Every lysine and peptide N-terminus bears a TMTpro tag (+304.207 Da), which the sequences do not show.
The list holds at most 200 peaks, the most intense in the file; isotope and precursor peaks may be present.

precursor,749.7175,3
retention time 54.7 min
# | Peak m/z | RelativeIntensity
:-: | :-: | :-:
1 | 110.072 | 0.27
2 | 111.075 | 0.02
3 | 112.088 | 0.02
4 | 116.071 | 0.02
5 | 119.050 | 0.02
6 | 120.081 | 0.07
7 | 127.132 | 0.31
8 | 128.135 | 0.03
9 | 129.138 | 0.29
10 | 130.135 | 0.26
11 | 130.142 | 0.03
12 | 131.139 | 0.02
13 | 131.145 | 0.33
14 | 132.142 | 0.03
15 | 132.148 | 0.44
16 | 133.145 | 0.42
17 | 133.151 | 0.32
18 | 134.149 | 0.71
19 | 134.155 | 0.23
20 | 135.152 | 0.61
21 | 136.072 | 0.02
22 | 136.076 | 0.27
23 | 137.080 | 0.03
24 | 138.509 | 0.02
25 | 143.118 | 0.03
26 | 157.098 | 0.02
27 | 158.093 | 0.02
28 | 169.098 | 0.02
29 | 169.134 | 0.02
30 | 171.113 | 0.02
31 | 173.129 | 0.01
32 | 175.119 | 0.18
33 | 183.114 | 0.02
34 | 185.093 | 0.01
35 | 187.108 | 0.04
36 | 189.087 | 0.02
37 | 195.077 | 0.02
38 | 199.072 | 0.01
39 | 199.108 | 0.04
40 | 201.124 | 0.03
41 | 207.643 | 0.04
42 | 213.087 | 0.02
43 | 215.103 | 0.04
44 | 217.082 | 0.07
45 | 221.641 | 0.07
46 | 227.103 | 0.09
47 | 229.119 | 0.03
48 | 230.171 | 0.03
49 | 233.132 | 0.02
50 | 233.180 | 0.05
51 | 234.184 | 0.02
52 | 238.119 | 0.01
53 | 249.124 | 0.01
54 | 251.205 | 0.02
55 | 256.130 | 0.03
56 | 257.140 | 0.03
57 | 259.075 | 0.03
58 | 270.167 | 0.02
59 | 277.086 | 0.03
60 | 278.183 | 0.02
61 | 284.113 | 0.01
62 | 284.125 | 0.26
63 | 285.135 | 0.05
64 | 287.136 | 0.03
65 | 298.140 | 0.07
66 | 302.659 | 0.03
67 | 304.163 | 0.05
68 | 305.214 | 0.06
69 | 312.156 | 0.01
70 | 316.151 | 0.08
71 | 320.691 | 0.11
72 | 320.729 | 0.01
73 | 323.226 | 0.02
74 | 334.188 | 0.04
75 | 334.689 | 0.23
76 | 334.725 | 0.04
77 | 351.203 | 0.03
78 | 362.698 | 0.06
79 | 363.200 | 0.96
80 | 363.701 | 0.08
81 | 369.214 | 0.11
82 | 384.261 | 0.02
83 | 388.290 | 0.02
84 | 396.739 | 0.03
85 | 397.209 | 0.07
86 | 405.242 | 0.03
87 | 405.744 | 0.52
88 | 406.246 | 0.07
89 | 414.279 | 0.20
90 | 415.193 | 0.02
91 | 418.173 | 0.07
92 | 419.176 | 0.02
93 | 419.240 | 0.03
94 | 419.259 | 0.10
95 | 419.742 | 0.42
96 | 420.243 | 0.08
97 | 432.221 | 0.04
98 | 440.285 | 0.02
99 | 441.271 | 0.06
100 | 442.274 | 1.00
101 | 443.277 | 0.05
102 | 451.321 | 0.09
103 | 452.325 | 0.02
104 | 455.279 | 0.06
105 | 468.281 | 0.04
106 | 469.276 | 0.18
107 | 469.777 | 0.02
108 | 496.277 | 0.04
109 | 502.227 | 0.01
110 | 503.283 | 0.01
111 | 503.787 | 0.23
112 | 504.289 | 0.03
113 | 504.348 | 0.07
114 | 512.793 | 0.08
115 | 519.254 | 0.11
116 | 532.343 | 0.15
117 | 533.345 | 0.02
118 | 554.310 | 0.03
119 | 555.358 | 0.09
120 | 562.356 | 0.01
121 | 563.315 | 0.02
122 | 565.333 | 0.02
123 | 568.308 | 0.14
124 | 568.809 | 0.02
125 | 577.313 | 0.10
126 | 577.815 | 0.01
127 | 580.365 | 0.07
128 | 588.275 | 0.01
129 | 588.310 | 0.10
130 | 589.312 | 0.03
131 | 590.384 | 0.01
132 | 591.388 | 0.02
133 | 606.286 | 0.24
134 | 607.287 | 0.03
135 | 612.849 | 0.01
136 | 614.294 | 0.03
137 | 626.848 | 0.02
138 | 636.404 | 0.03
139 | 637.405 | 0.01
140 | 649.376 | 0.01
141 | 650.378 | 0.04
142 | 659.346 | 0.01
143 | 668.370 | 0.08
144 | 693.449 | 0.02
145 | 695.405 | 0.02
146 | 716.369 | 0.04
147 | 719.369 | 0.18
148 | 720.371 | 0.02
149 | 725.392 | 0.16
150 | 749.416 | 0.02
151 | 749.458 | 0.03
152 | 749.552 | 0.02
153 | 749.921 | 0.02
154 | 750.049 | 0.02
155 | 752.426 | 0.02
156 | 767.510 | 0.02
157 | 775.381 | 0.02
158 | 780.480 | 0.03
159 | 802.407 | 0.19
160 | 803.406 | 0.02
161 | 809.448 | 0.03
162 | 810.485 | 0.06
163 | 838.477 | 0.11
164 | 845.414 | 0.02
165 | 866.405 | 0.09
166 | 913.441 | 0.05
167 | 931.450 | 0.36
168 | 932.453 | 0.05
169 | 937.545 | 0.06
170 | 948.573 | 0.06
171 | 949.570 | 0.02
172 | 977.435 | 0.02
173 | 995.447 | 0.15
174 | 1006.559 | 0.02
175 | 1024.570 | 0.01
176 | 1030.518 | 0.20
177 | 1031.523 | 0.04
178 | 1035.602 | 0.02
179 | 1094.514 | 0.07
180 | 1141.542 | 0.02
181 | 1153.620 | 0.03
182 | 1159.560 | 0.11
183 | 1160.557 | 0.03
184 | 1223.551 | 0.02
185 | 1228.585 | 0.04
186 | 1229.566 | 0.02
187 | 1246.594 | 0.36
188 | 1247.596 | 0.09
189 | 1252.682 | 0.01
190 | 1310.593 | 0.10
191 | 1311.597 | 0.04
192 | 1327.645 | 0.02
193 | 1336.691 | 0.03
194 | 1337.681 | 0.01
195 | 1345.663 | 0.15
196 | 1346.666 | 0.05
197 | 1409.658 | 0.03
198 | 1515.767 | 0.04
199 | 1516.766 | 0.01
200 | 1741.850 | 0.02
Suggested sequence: HPEGIVSEVEM[Oxidation]LSSQER - 99%
Calculated mass: 2246.1174 Da
Bond coverage: 16 of 16
Neutral mass: 2246.131 Da
Residues whose order the peaks leave open: none
Ions assigned:
y1 175.119
y2 304.163
y3 432.221
y4 519.254
y5 606.286
y6 719.369
y7 866.405
y8 995.447
y9 1094.514
y10 1223.551
y11 1310.593
y12 1409.658
b1 442.274
b1^2 221.641
b2^2 270.167
b3 668.370
b3^2 334.689
b4 725.392
b4^2 363.200
b5 838.477
b5^2 419.742
b6 937.545
b6^2 469.276
b7 1024.570
b7^2 512.793
b8 1153.620
b8^2 577.313
b9 1252.682
b9^2 626.848
y1-NH3 158.093
y2-NH3 287.136
y3-NH3 415.193
y4-NH3 502.227
y5-H2O 588.275
y7-CH4SO 802.407
y8-CH4SO 931.450
y8-H2O 977.435
y9-CH4SO 1030.518
y10-CH4SO 1159.560
y11-CH4SO 1246.594
y12-CH4SO 1345.663
y14-CH4SO 1515.767
b7-H2O 1006.559
b7-H2O^2 503.787
b8-H2O^2 568.308
a1 414.279
a5 810.485
int(GI-CO) 143.118
int(VS-H2O) 169.098
int(GI) 171.113
int(LS-CO) 173.129
int(LS-H2O) 183.114
int(VS) 187.108
int(SE-CO) 189.087
int(SE-H2O) 199.072
int(PE-CO) 199.108
int(LS) 201.124
int(SE) 217.082
int(PE) 227.103
int(EV) 229.119
int(EM[Oxidation]-H2O) 259.075
int(EM[Oxidation]) 277.086
int(PEG) 284.125
int(VSE-H2O) 298.140
int(VSE) 316.151
int(PEGI) 397.209
int(PEGIV) 496.277
H immonium 110.072
R-NH3 immonium 112.088
intact tag 305.214
reporter ion 127.132
reporter ion 128.135
reporter ion 129.138
reporter ion 130.135
reporter ion 130.142
reporter ion 131.139
reporter ion 131.145
reporter ion 132.142
reporter ion 132.148
reporter ion 133.145
reporter ion 133.151
reporter ion 134.149
reporter ion 134.155
reporter ion 135.152
H immonium iso1 111.075
b4^2 iso1 363.701
b5^2 iso1 420.243
b1 iso1 443.277
b6^2 iso1 469.777
b7-H2O^2 iso1 504.289
b8-H2O^2 iso1 568.809
b8^2 iso1 577.815
y5 iso1 607.287
y6 iso1 720.371
y7-CH4SO iso1 803.406
y8-CH4SO iso1 932.453
y9-CH4SO iso1 1031.523
y10-CH4SO iso1 1160.557
y11-CH4SO iso1 1247.596
y11 iso1 1311.597
y12-CH4SO iso1 1346.666
y14-CH4SO iso1 1516.766

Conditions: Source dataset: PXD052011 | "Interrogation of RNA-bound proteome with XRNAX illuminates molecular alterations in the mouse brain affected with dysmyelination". Derived from Mus musculus. Trizol phase separation; XRNAX interphase extraction after 254 nm UV crosslinking, silica purification, RNase A; trypsin digestion, on-column TMT labelling, high-pH fractionation; nano-LC PepMap C18, Q Exactive HF-X, HCD, data-dependent acquisition. Recorded for this sample: material: whole brain. Cleavage enzyme: trypsin. Mass spectrometer Q Exactive HF-X, fragmentation HCD.